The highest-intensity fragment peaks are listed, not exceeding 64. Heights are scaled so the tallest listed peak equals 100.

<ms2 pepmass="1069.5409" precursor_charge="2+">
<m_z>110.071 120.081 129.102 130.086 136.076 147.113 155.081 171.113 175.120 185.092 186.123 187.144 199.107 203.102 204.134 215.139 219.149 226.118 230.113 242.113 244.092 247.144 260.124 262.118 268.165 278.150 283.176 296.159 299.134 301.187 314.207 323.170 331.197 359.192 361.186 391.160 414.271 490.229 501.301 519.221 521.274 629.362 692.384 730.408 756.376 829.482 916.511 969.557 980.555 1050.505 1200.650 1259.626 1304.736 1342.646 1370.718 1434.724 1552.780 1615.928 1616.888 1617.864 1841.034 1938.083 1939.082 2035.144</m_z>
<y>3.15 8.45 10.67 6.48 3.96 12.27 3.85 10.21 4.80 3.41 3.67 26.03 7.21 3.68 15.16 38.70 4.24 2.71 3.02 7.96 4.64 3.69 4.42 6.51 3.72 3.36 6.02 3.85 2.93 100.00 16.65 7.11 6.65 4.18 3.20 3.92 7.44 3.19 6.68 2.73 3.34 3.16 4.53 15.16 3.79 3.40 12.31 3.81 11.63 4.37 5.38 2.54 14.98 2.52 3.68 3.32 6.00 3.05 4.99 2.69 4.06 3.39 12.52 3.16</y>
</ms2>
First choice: TIVFNESM(ox)GNISVTQSLPGK
Confidence: 99%
Molecular formula: C92H152N24O32S; Error: -2.5 ppm; Matched intensity: 66%; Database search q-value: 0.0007; Stretches of unproven order: T1-I2, F4-E6, S7-M8, G9-I11
Annotated peaks:
147.113	y1
204.134	y2
301.187	y3
414.271	y4
501.301	y5
629.362	y6
730.408	y7
829.482	y8
916.511	y9
1200.650	y12
1434.724	y14
215.139	b2
314.207	b3
129.102	y1-H2O
130.086	y1-NH3
186.123	y2-H2O
283.176	y3-H2O
1370.718	y14-CH4SO
187.144	a2
155.081	internal-PG
219.149	internal-VF-CO
230.113	internal-TQ
244.092	internal-NE
247.144	internal-VF
262.118	internal-FN
268.165	internal-LPG
361.186	internal-VFN
391.160	internal-FNE
490.229	internal-VFNE
120.081	immonium F

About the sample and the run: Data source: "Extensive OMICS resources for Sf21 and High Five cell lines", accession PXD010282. The study covers Spodoptera frugiperda and Trichoplusia ni. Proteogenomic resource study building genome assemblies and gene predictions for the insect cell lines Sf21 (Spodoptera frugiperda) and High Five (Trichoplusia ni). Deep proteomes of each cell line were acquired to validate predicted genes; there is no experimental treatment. Experimental condition: strain: Sf21; material: cells; extract: tryptic peptides, high pH reversed-phase prefractionated; method: MaxQuant Andromeda peak list, HCD FTMS. Cleavage enzyme: trypsin. Peaks come from MaxQuant's processed lists, in which most multiply charged fragments are given as 1+.